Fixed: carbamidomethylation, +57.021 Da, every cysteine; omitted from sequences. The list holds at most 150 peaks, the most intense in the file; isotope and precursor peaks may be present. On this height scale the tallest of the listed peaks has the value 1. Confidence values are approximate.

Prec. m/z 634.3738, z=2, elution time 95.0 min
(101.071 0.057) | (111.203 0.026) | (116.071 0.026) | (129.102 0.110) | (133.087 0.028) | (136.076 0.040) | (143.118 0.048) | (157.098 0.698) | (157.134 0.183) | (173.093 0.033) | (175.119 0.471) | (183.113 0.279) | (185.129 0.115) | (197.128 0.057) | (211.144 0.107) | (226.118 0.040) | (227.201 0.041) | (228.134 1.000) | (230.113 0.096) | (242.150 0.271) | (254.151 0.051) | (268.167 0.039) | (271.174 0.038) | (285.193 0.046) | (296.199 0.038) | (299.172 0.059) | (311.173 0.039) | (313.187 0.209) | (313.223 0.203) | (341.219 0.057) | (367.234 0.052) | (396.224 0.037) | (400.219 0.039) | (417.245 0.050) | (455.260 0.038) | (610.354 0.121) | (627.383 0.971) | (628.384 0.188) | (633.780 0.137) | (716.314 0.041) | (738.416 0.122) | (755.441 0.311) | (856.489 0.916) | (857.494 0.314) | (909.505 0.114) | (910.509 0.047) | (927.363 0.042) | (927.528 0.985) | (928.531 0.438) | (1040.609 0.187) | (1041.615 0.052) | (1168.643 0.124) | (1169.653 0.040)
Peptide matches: {"VGALATQPLLER": 0.99}
PTMs: none
Chemical formula: C56H98N16O17
Intensity explained: 85%
Backbone bonds with an ion: 9 of 11
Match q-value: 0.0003
Residues whose order the peaks leave open: V1-G2, L10-E11
What each peak is: Imm-Q 101.071, a2 129.102, b2 157.098, int. AL-CO 157.134, int. AT 173.093, y1 175.119, int. AL 185.129, int. PL 211.144, int. QP 226.118, b3 228.134, int. TQ 230.113, int. GAL 242.150, int. GALA 313.187, a4 313.223, b4 341.219, y3-NH3 400.219, y3 417.245, y8-H2O^2 455.260, y5-NH3 610.354, y5 627.383, y5 iso1 628.384, b8 738.416, y6 755.441, y7 856.489, y7 iso1 857.494, y8 927.528, y8 iso1 928.531, y9 1040.609, y9 iso1 1041.615

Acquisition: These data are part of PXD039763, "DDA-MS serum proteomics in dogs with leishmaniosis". Sampled organism(s): Canis lupus familiaris. Sample details: material: serum; extract: SCX elution 100 mM NH4HCO3. Enzymatic digestion was performed using trypsin. The peptides were measured on Q Exactive.